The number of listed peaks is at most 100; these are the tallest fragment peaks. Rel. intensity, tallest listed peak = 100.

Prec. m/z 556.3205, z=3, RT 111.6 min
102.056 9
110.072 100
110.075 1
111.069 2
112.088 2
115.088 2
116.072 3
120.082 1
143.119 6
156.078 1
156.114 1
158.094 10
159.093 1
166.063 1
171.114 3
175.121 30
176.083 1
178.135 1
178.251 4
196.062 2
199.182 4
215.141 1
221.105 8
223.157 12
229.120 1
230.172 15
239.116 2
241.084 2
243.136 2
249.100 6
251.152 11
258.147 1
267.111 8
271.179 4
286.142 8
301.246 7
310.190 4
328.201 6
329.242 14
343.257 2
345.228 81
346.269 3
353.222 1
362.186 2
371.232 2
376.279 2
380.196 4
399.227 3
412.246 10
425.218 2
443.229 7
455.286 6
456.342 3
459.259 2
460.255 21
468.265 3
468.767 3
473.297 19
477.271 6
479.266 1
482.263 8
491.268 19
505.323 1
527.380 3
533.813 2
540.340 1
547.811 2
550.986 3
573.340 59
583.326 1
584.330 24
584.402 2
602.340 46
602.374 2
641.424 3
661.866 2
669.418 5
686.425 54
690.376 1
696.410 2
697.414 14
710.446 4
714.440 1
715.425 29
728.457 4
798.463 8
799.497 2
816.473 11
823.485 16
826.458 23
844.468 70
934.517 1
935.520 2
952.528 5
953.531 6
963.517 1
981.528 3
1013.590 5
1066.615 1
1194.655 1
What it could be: unknown

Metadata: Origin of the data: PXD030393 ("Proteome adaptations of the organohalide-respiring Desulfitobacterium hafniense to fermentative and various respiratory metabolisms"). Source organism: Desulfitobacterium hafniense DCB-2. enzyme=trypsin. Acquisition: HCD on Orbitrap Fusion Lumos.